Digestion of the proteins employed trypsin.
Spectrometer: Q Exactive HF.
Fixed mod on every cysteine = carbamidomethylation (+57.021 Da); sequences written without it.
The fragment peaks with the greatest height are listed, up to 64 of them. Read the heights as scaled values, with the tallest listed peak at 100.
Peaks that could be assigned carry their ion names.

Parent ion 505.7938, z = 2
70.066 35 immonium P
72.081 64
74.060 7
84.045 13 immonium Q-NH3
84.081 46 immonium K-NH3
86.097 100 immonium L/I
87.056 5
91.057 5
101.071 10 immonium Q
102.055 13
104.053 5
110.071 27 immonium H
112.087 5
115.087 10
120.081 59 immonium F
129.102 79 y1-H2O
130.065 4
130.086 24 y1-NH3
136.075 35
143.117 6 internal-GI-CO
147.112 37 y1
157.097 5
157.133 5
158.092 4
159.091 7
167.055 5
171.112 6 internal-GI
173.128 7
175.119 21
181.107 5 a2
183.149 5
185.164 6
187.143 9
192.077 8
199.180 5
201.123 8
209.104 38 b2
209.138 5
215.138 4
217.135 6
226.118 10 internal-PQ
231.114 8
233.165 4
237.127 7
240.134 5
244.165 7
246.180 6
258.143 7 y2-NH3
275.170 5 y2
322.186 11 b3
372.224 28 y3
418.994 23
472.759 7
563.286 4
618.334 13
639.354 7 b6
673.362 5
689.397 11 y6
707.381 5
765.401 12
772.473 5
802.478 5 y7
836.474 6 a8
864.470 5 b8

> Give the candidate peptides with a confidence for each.
AHIFGIPQK
Est. probability: 95%
Alternative assignments: AHILGCIVK, probability 5%

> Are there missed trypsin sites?
Zero missed sites.